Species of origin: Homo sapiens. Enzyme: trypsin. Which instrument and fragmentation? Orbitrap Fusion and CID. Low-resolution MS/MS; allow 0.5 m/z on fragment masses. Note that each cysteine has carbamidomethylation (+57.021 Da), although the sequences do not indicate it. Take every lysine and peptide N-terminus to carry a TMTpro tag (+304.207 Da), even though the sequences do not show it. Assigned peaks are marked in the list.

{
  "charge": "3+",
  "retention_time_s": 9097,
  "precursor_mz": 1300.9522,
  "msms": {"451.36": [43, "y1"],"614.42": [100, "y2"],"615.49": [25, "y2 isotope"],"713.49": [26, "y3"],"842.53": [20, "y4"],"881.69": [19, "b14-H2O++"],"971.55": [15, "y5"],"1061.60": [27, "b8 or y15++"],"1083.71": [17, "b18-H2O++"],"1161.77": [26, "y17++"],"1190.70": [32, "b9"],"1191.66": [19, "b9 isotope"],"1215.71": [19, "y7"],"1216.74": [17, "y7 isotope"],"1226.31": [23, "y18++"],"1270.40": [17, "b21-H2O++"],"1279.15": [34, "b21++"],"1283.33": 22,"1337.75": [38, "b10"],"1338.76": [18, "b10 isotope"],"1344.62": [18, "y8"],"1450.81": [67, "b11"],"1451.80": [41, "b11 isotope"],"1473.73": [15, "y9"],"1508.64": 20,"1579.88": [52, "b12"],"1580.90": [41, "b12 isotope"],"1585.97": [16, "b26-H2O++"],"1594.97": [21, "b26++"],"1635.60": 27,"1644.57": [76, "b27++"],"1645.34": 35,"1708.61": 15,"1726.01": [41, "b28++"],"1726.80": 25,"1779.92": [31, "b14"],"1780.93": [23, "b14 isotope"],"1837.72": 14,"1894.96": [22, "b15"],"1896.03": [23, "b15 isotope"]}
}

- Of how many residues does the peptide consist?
  Its length is 29 residues.

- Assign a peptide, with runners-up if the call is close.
  1. GLLGDATEEFIESLDSTTDEEEDEEEVYK	confident, 99%

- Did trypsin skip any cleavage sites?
  None were missed.

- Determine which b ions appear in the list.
  b9, b10, b11, b12, b14, b15, b21, b26, b27 and b28.

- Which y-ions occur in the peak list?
  y1, y2, y3, y4, y5, y7, y8, y9, y17 and y18.